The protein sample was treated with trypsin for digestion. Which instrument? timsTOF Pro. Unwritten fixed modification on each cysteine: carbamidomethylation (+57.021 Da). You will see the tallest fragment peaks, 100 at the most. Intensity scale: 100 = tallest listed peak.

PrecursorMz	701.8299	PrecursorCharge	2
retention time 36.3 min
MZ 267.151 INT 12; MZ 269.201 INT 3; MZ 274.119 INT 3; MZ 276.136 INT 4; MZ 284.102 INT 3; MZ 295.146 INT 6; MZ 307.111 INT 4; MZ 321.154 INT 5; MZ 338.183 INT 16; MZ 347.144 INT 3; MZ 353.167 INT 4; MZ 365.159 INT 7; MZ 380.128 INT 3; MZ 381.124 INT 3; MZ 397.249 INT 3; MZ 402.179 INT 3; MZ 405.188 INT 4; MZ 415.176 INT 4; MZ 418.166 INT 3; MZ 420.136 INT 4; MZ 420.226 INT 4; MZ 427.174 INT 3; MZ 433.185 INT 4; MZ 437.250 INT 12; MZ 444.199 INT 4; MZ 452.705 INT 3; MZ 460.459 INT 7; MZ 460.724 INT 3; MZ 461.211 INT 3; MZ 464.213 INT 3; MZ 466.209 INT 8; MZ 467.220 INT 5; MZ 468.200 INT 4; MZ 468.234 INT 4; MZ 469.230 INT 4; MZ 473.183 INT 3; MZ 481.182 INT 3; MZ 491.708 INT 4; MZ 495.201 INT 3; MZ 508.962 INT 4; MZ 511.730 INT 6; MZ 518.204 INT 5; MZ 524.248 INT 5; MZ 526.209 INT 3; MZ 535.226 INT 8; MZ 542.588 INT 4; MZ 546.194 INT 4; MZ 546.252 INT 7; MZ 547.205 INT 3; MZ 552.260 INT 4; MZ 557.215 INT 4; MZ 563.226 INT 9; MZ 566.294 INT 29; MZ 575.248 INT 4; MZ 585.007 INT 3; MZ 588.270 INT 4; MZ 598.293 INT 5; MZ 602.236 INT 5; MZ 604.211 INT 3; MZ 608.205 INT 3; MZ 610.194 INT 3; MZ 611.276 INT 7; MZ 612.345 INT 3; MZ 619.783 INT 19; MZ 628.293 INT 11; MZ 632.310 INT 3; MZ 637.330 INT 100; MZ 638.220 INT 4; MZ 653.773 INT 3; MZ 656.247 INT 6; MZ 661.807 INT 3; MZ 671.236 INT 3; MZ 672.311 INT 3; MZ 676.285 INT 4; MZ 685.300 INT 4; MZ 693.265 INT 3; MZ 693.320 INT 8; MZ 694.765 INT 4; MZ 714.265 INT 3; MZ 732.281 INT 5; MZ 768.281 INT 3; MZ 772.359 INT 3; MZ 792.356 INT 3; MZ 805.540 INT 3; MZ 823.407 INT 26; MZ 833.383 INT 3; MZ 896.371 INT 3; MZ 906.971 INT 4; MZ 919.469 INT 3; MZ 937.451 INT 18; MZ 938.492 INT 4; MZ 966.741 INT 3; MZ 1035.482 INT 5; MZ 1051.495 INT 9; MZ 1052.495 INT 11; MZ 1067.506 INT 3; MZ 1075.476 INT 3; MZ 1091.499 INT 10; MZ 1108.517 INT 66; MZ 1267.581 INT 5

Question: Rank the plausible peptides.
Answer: FFGNNWAEVYR
Estimated probability: 0.99
Other possibilities: none close

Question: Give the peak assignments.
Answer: [(267.151, "a2"), (295.146, "b2"), (321.154, "y2-NH3"), (338.183, "y2"), (420.226, "y3-NH3"), (433.185, "int. FGNN"), (437.250, "y3"), (466.209, "b4"), (469.230, "y7^2"), (546.252, "y9-NH3^2"), (563.226, "b5-NH3"), (566.294, "y4"), (619.783, "y10-NH3^2"), (628.293, "y10^2"), (637.330, "y5"), (693.320, "precursor-NH3^2"), (823.407, "y6"), (937.451, "y7"), (1051.495, "y8"), (1052.495, "y8 M+1"), (1091.499, "y9-NH3"), (1108.517, "y9")]

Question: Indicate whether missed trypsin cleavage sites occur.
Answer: Zero missed sites.

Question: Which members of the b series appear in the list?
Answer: b2 and b4.

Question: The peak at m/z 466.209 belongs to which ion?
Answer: At m/z 466.209 the ion is b4, which denotes the first 4 residues (FFGN), charge 1+.

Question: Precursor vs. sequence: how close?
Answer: Using the theoretical m/z of 701.8306, one obtains an error of -1.0 ppm.